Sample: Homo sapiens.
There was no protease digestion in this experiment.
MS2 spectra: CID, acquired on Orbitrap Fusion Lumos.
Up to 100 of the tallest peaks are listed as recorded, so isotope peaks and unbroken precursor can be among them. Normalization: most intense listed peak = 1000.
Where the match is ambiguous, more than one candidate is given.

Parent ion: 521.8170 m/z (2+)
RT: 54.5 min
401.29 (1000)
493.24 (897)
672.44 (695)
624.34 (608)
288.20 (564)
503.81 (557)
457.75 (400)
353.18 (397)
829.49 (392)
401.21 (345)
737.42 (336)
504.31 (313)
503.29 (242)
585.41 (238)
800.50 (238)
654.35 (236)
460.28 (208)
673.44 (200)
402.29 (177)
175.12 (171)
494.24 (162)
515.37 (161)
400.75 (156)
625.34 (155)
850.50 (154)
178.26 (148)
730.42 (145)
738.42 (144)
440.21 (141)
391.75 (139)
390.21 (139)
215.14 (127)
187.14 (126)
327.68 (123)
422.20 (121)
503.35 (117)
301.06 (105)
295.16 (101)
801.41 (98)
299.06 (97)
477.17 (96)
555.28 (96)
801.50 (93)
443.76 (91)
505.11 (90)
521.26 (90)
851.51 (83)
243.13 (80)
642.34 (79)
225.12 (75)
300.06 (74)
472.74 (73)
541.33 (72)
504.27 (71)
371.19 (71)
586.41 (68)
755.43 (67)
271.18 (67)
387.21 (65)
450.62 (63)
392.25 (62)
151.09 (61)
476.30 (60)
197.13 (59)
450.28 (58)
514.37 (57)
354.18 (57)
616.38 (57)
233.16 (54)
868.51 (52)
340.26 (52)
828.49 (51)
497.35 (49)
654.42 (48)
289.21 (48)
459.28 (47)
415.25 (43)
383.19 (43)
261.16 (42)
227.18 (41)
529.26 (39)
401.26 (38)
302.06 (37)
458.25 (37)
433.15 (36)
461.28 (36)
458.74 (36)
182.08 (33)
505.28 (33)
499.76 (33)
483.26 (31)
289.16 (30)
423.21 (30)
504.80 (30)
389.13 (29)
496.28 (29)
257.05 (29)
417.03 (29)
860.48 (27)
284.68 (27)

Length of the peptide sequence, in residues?
The peptide has 9 residues.

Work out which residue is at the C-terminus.
R, that is, arginine.

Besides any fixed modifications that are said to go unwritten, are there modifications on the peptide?
No reportable modification.

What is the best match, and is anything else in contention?
  ELQSALLLR (prob. 0.99)

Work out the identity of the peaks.
175.12 -> y1; 215.14 -> a2; 225.12 -> b2-H2O; 227.18 -> LL internal; 243.13 -> b2; 271.18 -> y2-NH3; 288.20 -> y2; 289.21 -> y2 isotope; 340.26 -> LLL internal; 353.18 -> b3-H2O; 354.18 -> b3-H2O isotope; 371.19 -> b3; 391.75 -> y7-H2O 2+; 392.25 -> y7-H2O 2+ isotope; 400.75 -> y7 2+; 401.26 -> y7 2+ isotope; 401.29 -> y3; 402.29 -> y3 isotope; 440.21 -> b4-H2O; 497.35 -> y4-NH3; 514.37 -> y4; 529.26 -> b5; 585.41 -> y5; 586.41 -> y5 isotope; 624.34 -> b6-H2O; 625.34 -> b6-H2O isotope; 642.34 -> b6; 672.44 -> y6; 673.44 -> y6 isotope; 737.42 -> b7-H2O; 738.42 -> b7-H2O isotope; 755.43 -> b7; 800.50 -> y7; 801.50 -> y7 isotope; 850.50 -> b8-H2O; 851.51 -> b8-H2O isotope; 868.51 -> b8
Apparently also in the isolation window: TIVNILTNR (2+, m/z 522.31): 289.16 -> y2; 390.21 -> y3; 503.29 -> y4; 541.33 -> b5; 616.38 -> y5; 654.42 -> b6; 730.42 -> y6; 829.49 -> y7